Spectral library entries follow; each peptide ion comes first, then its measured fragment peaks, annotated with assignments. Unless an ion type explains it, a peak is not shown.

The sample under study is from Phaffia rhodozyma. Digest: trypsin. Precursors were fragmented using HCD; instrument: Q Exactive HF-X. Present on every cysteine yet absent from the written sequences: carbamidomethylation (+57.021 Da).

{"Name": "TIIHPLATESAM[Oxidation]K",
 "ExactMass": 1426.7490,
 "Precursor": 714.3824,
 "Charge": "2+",
 "MZ": [110.071,129.102,147.113,187.144,215.139,294.148,437.286,450.245,452.217,465.282,482.242,518.776,541.770,550.773,682.382,899.482,963.480,1100.537,1116.598],
 "rel_int": [100,15,13,32,40,14,27,7,13,55,7,18,21,24,39,76,93,11,7],
 "label": ["immonium H","y1-H2O","y1","a2","b2","y2","a4","y9-CH4SO 2+","y4","b4","y9 2+","y10-CH4SO 2+","y10-H2O 2+","y10 2+","precursor-CH4SO 2+","y9-CH4SO","y9","y10","b11-H2O"]}
Match probability: 0.99

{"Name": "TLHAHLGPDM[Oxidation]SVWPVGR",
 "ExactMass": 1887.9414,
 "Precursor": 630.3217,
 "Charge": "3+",
 "MZ": [110.071,159.092,175.119,187.144,209.103,214.634,215.139,232.140,251.149,322.187,331.208,352.198,428.261,459.244,471.742,545.261,560.293,579.770,588.778,614.340,624.313,673.376,713.404,730.398,800.440,837.905,942.475],
 "rel_int": [16,26,16,57,16,8,21,10,9,5,7,17,100,5,16,17,11,27,11,90,7,6,15,8,18,6,7],
 "label": ["immonium H","immonium W","y1","a2","internal HA","y4 2+","b2","y2","internal LH","internal LHA","y3","b3","y4","internal LHAH","b9 2+","b10 2+","b5","b11-H2O 2+","b11 2+","y5","precursor-H2O 3+","b6","y6","b7","y7","y15 2+","b9"]}
Match probability: 0.99

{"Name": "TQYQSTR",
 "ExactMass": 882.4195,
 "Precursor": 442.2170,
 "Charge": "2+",
 "MZ": [136.076,158.092,175.119,202.118,212.103,213.087,230.113,259.140,276.166,292.128,346.172,363.198,375.166,382.687,393.177,433.212,473.247,474.230,491.257,636.308,637.294,654.320,765.352,782.377],
 "rel_int": [6,3,11,4,6,3,36,2,27,4,3,20,2,10,2,1,3,7,24,2,4,100,12,4],
 "label": ["immonium Y","y1-NH3","y1","a2","b2-H2O","b2-NH3","b2","y2-NH3","y2","internal QY","y3-NH3","y3","b3-H2O","y6-H2O 2+","b3","precursor-H2O 2+","y4-H2O","y4-NH3","y4","y5-H2O","y5-NH3","y5","y6-NH3","y6"]}
Match probability: 0.99